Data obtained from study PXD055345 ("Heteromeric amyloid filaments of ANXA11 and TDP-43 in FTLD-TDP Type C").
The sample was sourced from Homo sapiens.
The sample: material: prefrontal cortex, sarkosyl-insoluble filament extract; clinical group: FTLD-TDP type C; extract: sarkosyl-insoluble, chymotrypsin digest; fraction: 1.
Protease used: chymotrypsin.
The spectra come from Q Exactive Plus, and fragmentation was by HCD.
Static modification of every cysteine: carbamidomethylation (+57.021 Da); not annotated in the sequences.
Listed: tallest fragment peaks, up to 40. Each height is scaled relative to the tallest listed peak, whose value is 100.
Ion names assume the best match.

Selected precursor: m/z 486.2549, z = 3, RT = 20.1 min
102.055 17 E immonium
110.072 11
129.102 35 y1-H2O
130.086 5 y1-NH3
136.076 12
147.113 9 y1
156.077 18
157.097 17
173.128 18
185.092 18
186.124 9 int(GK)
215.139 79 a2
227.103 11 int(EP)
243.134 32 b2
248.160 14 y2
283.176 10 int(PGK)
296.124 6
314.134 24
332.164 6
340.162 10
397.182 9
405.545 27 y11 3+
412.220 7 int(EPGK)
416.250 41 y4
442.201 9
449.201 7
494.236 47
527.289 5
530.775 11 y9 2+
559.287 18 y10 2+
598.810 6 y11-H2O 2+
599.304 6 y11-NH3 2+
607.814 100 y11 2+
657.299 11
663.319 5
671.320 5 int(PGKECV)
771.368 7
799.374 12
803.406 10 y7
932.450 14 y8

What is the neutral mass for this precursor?
The m/z less the proton mass (1.00728), all multiplied by 3, is 1455.743 Da.

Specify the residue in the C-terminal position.
Lysine [K].

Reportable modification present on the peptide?
Nope.

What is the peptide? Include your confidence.
LEPGKECVQPATK (prob. 99%)